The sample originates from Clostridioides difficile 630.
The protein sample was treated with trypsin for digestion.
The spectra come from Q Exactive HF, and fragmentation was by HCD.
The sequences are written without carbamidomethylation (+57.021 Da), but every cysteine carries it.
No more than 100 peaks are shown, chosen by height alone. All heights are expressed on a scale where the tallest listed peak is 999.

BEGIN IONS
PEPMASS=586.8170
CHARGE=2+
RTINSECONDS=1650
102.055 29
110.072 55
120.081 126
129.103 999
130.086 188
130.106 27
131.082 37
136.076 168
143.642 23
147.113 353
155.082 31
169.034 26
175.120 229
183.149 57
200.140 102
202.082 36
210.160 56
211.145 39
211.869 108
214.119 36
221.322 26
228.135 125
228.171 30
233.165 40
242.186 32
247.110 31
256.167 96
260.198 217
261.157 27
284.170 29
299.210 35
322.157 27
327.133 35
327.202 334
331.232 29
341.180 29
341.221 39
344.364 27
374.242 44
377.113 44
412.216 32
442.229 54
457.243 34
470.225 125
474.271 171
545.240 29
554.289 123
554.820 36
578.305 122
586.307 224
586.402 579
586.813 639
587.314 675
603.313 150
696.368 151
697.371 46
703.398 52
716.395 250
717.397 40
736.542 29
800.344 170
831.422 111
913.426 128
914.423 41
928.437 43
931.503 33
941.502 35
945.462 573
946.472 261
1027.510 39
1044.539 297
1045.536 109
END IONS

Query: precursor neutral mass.
Taking the proton mass 1.00728 off the m/z and then multiplying by 2 gives 1171.619 Da.

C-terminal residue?
Arginine [R].

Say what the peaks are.
  945.462 y8+
  1044.539 y9+
  946.472 y8+ isotope
  716.395 y6+
  175.120 y1+
  474.271 y4+
  603.313 y5+
  578.305 p-NH3++
  831.422 y7+
  1045.536 y9+ isotope
  210.160 b2-H2O+
  442.229 internal-VNDI
  928.437 y8-NH3+
  717.397 y6+ isotope
  211.145 b2-NH3+
  1027.510 y9-NH3+
  457.243 b4+
  228.171 b2+
  102.055 imm E
  341.180 b6-H2O++

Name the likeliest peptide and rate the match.
  KVNDIEGIER	confident

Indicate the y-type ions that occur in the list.
y1, y4, y5, y6, y7, y8 and y9.

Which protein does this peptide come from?
tRNA-2-methylthio-N(6)-dimethylallyladenosine synthase (miaB, Q187U6), residues 259 to 268.

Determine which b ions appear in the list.
b2 and b4.